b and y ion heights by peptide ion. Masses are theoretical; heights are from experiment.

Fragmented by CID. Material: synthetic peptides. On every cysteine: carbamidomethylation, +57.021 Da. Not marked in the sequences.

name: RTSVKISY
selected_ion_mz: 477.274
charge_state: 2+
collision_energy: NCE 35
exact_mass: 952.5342
mz_array: [182.081, 222.632, 269.113, 286.679, 343.221, 345.188, 382.197, 386.737, 399.224, 444.257, 510.292, 572.352, 685.436, 696.393, 772.468, 797.440]
intensity_array: [56, 16, 72, 2, 39, 2, 6, 57, 2, 23, 9, 66, 100, 2, 12, 3]
assignment: ["y1", "b4++", "y2", "b5++", "b6++", "b3", "y3", "b7++", "y7++", "b4", "y4", "b5", "b6", "y6", "b7", "y7"]

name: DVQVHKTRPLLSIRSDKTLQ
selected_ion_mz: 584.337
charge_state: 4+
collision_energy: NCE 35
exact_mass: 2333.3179
mz_array: [215.103, 260.160, 343.161, 442.230, 482.770, 489.303, 509.639, 524.293, 531.296, 543.321, 548.662, 577.672, 604.330, 616.015, 631.706, 637.377, 644.380, 658.713, 664.729, 685.904, 687.896, 691.362, 692.396, 707.383, 730.090, 740.438, 744.438, 808.431, 814.478, 878.526, 923.518, 947.055, 987.566]
intensity_array: [5, 2, 9, 4, 9, 4, 4, 1, 18, 27, 7, 2, 2, 15, 70, 1, 2, 24, 74, 19, 3, 7, 9, 100, 48, 1, 4, 3, 3, 3, 9, 2, 5]
assignment: ["b2", "y2", "b3", "b4", "b8++", "y4", "y13+++", "y9++", "b9++", "y14+++", "b14+++", "b15+++", "y5", "b16+++", "y16+++", "y11++", "b11++", "b17+++", "y17+++", "y12++", "b12++", "y6", "b18+++", "b6", "b19+++", "y19+++", "b13++", "b7", "y14++", "y15++", "b16++", "y16++", "b17++"]

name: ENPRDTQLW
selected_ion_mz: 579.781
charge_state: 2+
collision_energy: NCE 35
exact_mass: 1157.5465
mz_array: [205.097, 244.093, 318.181, 421.194, 446.240, 458.238, 477.736, 497.247, 515.259, 547.287, 612.274, 662.314, 713.321, 818.416, 841.380, 915.468, 954.464]
intensity_array: [37, 6, 31, 3, 4, 9, 100, 5, 2, 7, 4, 2, 4, 2, 22, 23, 49]
assignment: ["y1", "b2", "y2", "b7++", "y3", "y7++", "b8++", "b4", "y8++", "y4", "b5", "y5", "b6", "y6", "b7", "y7", "b8"]

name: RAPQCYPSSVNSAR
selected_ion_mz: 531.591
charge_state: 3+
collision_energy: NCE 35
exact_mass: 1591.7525
mz_array: [227.132, 228.146, 246.156, 307.147, 317.169, 333.188, 388.679, 409.212, 437.205, 447.231, 453.257, 480.721, 490.743, 524.237, 546.299, 570.759, 573.772, 613.287, 630.793, 633.331, 634.788, 674.309, 683.314, 709.828, 720.363, 776.351, 817.416, 980.480]
intensity_array: [3, 1, 1, 15, 1, 5, 92, 62, 15, 21, 7, 14, 9, 7, 9, 5, 18, 31, 5, 10, 3, 6, 6, 4, 12, 48, 100, 2]
assignment: ["b4++", "b2", "y2", "b5++", "y6++", "y3", "b6++", "y8++", "b7++", "y4", "b4", "b8++", "y9++", "b9++", "y5", "y10++", "b10++", "b5", "b11++", "y6", "y11++", "b12++", "y12++", "b13++", "y7", "b6", "y8", "y9"]

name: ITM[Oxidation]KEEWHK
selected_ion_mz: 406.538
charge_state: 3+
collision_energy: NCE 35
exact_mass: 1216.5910
mz_array: [142.589, 147.113, 215.139, 235.629, 300.150, 364.672, 374.681, 428.719, 470.251, 502.237, 536.250, 552.761, 619.312]
intensity_array: [4, 2, 8, 2, 2, 1, 1, 2, 6, 46, 10, 100, 1]
assignment: ["y2++", "y1", "b2", "y3++", "y4++", "y5++", "b6++", "y6++", "y3", "y7++", "b8++", "y8++", "b5"]

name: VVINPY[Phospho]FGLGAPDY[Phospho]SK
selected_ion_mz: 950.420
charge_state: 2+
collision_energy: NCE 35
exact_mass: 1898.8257
mz_array: [312.228, 426.271, 477.174, 494.213, 567.747, 592.201, 689.254, 737.788, 760.291, 766.354, 794.810, 817.313, 851.352, 900.886, 913.422, 930.397, 970.443, 987.418, 1083.527, 1134.487, 1140.549, 1211.586, 1308.639, 1377.516, 1423.666, 1474.569, 1588.612, 1666.695, 1701.696, 1753.727]
intensity_array: [4, 13, 4, 2, 2, 3, 73, 46, 10, 16, 100, 45, 45, 20, 47, 34, 6, 30, 20, 16, 12, 47, 2, 5, 2, 88, 23, 3, 2, 2]
assignment: ["b3", "b4", "y3", "y9++", "y10++", "y4", "y5", "y12++", "y6", "b6", "y13++", "y7", "y14++", "y15++", "b7", "y8", "b8", "y9", "b9", "y10", "b10", "b11", "b12", "y11", "b13", "y12", "y13", "b14", "y14", "b15"]

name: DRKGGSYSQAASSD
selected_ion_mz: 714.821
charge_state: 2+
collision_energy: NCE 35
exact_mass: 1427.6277
mz_array: [221.077, 272.135, 308.109, 379.146, 400.230, 426.204, 450.183, 457.252, 490.233, 514.273, 525.752, 561.270, 578.242, 579.257, 601.305, 604.786, 648.302, 657.308, 665.274, 764.369, 828.337, 851.401, 915.369, 972.391, 979.459, 1029.412, 1050.496, 1121.533, 1157.507, 1208.565]
intensity_array: [2, 10, 5, 5, 7, 3, 11, 3, 8, 8, 14, 42, 12, 2, 9, 54, 31, 100, 15, 33, 4, 18, 1, 2, 39, 6, 30, 34, 5, 2]
assignment: ["y2", "b2", "y3", "y4", "b3", "b8++", "y5", "b4", "b9++", "b5", "b10++", "b11++", "y6", "y12++", "b6", "b12++", "b13++", "y13++", "y7", "b7", "y8", "b8", "y9", "y10", "b9", "y11", "b10", "b11", "y12", "b12"]

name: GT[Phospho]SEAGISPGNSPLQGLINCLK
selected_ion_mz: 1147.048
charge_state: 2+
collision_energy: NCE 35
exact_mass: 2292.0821
mz_array: [420.228, 526.154, 534.270, 583.176, 621.847, 647.354, 696.260, 707.380, 755.906, 760.439, 783.292, 799.422, 817.460, 855.964, 880.345, 884.475, 919.993, 937.366, 945.519, 984.515, 1028.031, 1051.409, 1058.603, 1118.538, 1155.655, 1242.688, 1348.578, 1356.730, 1413.752, 1476.637, 1510.805, 1597.837, 1646.742, 1710.921, 1759.826, 1767.942, 1873.869]
intensity_array: [4, 1, 17, 2, 2, 12, 4, 1, 25, 5, 5, 16, 26, 3, 1, 8, 7, 1, 11, 3, 3, 4, 3, 1, 22, 24, 2, 5, 8, 4, 100, 77, 2, 3, 3, 4, 1]
assignment: ["y3", "b5", "y4", "b6", "y11++", "y5", "b7", "y13++", "y14++", "y6", "b8", "y15++", "y7", "y16++", "b9", "y17++", "y18++", "b10", "y8", "y19++", "y20++", "b11", "y9", "y21++", "y10", "y11", "b14", "y12", "y13", "b15", "y14", "y15", "b17", "y16", "b18", "y17", "b19"]

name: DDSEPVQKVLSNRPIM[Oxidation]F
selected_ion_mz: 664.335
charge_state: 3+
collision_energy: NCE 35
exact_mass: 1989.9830
mz_array: [231.061, 313.122, 318.093, 426.206, 440.721, 447.136, 450.209, 497.263, 499.743, 523.258, 556.285, 599.801, 610.845, 643.257, 679.360, 724.408, 734.873, 771.316, 772.935, 793.403, 837.456, 839.942, 880.435, 899.411, 913.459, 938.485, 993.519, 998.479, 1111.563]
intensity_array: [5, 11, 3, 3, 6, 8, 6, 6, 16, 26, 23, 16, 5, 23, 6, 2, 68, 5, 87, 15, 13, 53, 63, 5, 100, 2, 13, 11, 3]
assignment: ["b2", "y2", "b3", "y3", "y7++", "b4", "b8++", "y8++", "b9++", "y4", "b10++", "b11++", "y10++", "b6", "y5", "y12++", "b13++", "b7", "y13++", "y6", "y14++", "b15++", "y7", "b8", "b16++", "y16++", "y8", "b9", "b10"]

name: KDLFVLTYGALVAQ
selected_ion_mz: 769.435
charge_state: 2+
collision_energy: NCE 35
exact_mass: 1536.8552
mz_array: [218.114, 244.129, 317.182, 357.213, 430.266, 501.303, 504.282, 554.805, 558.325, 603.350, 611.348, 660.882, 696.400, 716.434, 721.388, 817.482, 822.436, 935.520, 980.545, 1034.588, 1037.567, 1108.604, 1181.656, 1221.688, 1294.741, 1320.756, 1391.793, 1409.767]
intensity_array: [5, 6, 9, 4, 12, 5, 15, 4, 29, 67, 18, 36, 55, 71, 66, 60, 60, 54, 45, 17, 5, 21, 3, 39, 8, 100, 53, 1]
assignment: ["y2", "b2", "y3", "b3", "y4", "y5", "b4", "b10++", "y6", "b5", "b11++", "b12++", "b13++", "b6", "y7", "b7", "y8", "y9", "b8", "y10", "b9", "b10", "y11", "b11", "y12", "b12", "b13", "y13"]

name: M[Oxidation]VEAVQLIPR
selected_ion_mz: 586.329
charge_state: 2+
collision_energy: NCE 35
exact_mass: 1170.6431
mz_array: [175.119, 247.111, 272.172, 376.154, 385.256, 447.191, 463.277, 498.340, 546.259, 626.398, 674.318, 725.467, 787.402, 796.504, 900.486, 925.547, 997.539, 1024.615]
intensity_array: [6, 17, 100, 15, 41, 18, 1, 15, 23, 36, 10, 21, 33, 24, 80, 36, 2, 1]
assignment: ["y1", "b2", "y2", "b3", "y3", "b4", "y8++", "y4", "b5", "y5", "b6", "y6", "b7", "y7", "b8", "y8", "b9", "y9"]

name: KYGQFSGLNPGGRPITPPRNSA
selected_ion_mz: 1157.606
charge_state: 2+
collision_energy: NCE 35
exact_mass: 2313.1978
mz_array: [349.187, 447.231, 544.284, 583.325, 624.314, 641.337, 660.363, 681.849, 711.346, 717.384, 742.384, 768.367, 773.926, 786.918, 802.437, 837.442, 845.953, 855.468, 881.452, 885.968, 919.487, 934.494, 952.521, 983.516, 995.495, 1012.027, 1012.545, 1069.566, 1092.547, 1093.559, 1108.622, 1113.082, 1149.569, 1206.590, 1319.718, 1362.691, 1433.761, 1546.845, 1572.828, 1603.866, 1673.876, 1690.898]
intensity_array: [2, 5, 3, 2, 27, 56, 5, 5, 5, 5, 17, 3, 2, 3, 10, 3, 12, 3, 27, 3, 14, 8, 100, 8, 54, 19, 37, 25, 12, 44, 7, 37, 8, 7, 32, 54, 5, 5, 15, 3, 29, 2]
assignment: ["b3", "y4", "y5", "y11++", "b5", "y6", "y13++", "b13++", "b6", "y14++", "y7", "b7", "y15++", "b15++", "y16++", "b16++", "y17++", "y8", "b8", "b17++", "y18++", "b18++", "y9", "y19++", "b9", "y20++", "b19++", "b20++", "b10", "y21++", "y10", "b21++", "b11", "b12", "y13", "b13", "y14", "y15", "b15", "y16", "b16", "y17"]

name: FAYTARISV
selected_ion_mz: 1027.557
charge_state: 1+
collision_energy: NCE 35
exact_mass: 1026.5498
mz_array: [318.202, 382.176, 474.303, 483.224, 545.341, 554.261, 646.388, 710.362, 809.452, 823.446, 880.489, 910.478]
intensity_array: [3, 4, 4, 6, 9, 10, 7, 100, 10, 23, 8, 40]
assignment: ["y3", "b3", "y4", "b4", "y5", "b5", "y6", "b6", "y7", "b7", "y8", "b8"]